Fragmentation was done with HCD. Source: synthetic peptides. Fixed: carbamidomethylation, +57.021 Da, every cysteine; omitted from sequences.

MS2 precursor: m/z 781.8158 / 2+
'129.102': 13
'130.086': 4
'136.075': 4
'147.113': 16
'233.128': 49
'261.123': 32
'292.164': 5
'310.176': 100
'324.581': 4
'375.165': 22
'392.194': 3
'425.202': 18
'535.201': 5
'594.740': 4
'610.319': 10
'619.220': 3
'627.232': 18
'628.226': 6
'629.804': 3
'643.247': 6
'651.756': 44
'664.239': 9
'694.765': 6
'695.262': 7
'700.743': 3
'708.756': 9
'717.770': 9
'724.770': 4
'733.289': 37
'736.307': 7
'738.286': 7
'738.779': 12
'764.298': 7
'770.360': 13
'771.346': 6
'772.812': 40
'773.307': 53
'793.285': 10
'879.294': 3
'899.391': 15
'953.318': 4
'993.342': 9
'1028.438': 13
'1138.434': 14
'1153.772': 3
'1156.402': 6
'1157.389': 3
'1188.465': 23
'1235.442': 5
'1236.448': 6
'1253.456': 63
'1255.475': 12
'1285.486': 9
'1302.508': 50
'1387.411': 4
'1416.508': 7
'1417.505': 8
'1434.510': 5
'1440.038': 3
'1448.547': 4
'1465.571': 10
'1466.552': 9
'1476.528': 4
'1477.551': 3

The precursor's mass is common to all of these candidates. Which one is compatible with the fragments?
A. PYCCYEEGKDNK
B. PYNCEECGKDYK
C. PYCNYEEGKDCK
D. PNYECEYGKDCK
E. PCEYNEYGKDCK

The answer is B, PYNCEECGKDYK. Matches among the b and y ions: 8 for A, 23 for B, 10 for C, 12 for D and 9 for E.

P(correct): 99%
Ion assignments:
| m/z | ion |
|---|---|
| 129.102 | y1-18 |
| 130.086 | y1-17 |
| 136.075 | imm Y |
| 147.113 | y1 |
| 233.128 | a2 |
| 261.123 | b2 |
| 292.164 | y2-18 |
| 310.176 | y2 |
| 375.165 | b3 |
| 425.202 | y3 |
| 535.201 | b4 |
| 594.740 | y9(2+) |
| 610.319 | y5 |
| 627.232 | b10(2+) |
| 643.247 | y10-17(2+) |
| 651.756 | y10(2+) |
| 664.239 | b5 |
| 708.756 | b11(2+) |
| 724.770 | y11-17(2+) |
| 733.289 | y11(2+) |
| 772.812 | p-18(2+) |
| 773.307 | p-17(2+) |
| 793.285 | b6 |
| 899.391 | y7 |
| 953.318 | b7 |
| 1028.438 | y8 |
| 1138.434 | b9 |
| 1188.465 | y9 |
| 1235.442 | b10-18 |
| 1236.448 | b10-18 isotope |
| 1253.456 | b10 |
| 1285.486 | y10-17 |
| 1302.508 | y10 |
| 1416.508 | b11 |
| 1417.505 | b11 isotope |
| 1448.547 | y11-17 |
| 1465.571 | y11 |